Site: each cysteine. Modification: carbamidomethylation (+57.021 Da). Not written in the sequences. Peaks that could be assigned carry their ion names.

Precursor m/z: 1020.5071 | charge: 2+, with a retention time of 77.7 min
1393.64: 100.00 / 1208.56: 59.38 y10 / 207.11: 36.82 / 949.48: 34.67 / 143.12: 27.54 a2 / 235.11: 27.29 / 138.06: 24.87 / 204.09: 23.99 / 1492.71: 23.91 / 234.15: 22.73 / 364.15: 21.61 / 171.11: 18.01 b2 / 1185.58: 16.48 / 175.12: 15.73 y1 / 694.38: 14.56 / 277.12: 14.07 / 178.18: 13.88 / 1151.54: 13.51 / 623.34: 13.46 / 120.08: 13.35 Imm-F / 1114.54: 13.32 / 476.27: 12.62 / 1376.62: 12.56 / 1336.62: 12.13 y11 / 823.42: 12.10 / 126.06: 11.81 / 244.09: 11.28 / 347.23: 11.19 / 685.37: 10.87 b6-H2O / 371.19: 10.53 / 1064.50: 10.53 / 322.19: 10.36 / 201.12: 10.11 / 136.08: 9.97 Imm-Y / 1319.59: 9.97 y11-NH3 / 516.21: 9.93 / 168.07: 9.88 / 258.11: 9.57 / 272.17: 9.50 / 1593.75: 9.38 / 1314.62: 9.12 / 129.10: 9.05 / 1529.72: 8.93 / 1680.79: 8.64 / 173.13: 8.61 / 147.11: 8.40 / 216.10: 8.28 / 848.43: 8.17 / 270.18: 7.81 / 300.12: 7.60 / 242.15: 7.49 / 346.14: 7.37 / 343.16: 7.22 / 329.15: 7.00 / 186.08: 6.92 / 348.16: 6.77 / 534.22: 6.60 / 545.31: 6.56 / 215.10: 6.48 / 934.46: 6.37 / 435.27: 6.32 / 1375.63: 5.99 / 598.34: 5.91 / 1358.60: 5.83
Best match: AVQLYQQTANVFENEER via the M+1 peak (25%); alternatively QSGFSLSGTQVDEGVRSASK (20%)
More than one peptide fits the precursor and some of the fragments.

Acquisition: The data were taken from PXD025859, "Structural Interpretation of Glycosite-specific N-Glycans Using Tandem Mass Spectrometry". Sample conditions: organism: Mus musculus; material: brain; treatment: untreated; extract: MAX glycopeptide enrichment. Proteins were digested with trypsin. Instrument = Orbitrap Fusion Lumos; fragmentation = HCD.